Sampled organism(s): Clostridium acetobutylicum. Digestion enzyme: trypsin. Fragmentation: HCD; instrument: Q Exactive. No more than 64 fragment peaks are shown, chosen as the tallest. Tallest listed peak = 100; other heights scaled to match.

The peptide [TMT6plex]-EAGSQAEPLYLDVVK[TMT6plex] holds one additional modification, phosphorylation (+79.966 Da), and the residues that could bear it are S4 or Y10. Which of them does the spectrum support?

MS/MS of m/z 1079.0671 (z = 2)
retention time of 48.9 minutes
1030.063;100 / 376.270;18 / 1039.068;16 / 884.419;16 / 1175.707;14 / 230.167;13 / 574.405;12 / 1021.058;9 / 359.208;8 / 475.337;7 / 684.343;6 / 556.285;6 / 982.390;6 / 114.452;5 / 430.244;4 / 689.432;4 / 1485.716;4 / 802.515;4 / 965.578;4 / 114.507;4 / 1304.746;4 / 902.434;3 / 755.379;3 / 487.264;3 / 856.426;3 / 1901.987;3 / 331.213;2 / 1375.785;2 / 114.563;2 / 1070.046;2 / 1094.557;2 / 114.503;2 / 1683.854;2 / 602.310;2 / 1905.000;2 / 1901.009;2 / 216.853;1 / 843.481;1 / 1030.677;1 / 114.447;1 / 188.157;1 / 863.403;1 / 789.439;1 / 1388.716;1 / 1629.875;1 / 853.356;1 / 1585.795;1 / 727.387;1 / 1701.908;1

Site assignment: S4 ([TMT6plex]-EAGS[Phospho]QAEPLYLDVVK[TMT6plex]). S4, not Y10, is consistent with y6 at 965.578, b7 at 982.390 and y8 at 1175.707.

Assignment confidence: 99%
Peak identities:
230.167  whole tag
331.213  a1
359.208  b1
376.270  y1
430.244  b2
475.337  y2
487.264  b3
556.285  b4-H3PO4
574.405  y3
602.310  internal PLYLD
684.343  b5-H3PO4
689.432  y4
755.379  b6-H3PO4
802.515  y5
853.356  b6
884.419  b7-H3PO4
965.578  y6
982.390  b7
1030.063  p-H3PO4++
1070.046  p-H2O++
1094.557  b9-H3PO4
1175.707  y8
1304.746  y9
1375.785  y10
1485.716  b12-H3PO4
1629.875  y13-H3PO4
1683.854  b14-H3PO4